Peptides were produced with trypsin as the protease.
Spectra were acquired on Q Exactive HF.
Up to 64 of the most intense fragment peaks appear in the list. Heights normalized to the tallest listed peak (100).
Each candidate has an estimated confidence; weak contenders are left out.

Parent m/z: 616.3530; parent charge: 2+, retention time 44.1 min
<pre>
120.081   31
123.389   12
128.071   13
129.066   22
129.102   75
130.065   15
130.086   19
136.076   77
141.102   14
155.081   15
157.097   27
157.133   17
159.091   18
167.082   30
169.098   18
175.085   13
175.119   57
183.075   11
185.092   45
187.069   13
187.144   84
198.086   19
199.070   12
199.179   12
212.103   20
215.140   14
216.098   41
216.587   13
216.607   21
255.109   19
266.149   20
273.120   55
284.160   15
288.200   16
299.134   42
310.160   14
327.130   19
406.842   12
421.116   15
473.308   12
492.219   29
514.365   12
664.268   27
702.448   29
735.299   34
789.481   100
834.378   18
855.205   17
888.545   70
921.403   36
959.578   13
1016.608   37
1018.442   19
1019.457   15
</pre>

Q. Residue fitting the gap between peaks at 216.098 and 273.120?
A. The step is 57.022; glycine (G) has residue mass 57.021 and matches it.

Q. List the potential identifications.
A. TNGAVSSTIIIR
Reliability: confident, 99%
Other contenders: none close

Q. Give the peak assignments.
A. 175.12 -> y(1); 198.09 -> b(2)-H2O; 199.07 -> b(2)-NH3; 216.10 -> b(2); 255.11 -> b(3)-H2O; 273.12 -> b(3); 288.20 -> y(2); 327.13 -> b(4)-NH3; 514.37 -> y(4); 702.45 -> y(6); 789.48 -> y(7); 888.55 -> y(8); 959.58 -> y(9); 1016.61 -> y(10)

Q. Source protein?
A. Vacuolar protein sorting-associated protein TDA6 (IFM53868_04853, A0ABQ1ARJ5, Aspergillus udagawae), residues 124 to 135 (other genes whose proteins hold it: 3).

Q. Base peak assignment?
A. The ion at m/z 789.481 is y(7), corresponding to the last 7 residues (SSTIIIR), charge 1+.

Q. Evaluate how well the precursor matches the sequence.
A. m/z calculated: 616.3539. Resulting error: -1.4 ppm.

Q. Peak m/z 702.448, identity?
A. Ion y(6) is the peak at m/z 702.448: the last 6 residues (STIIIR), charge 1+.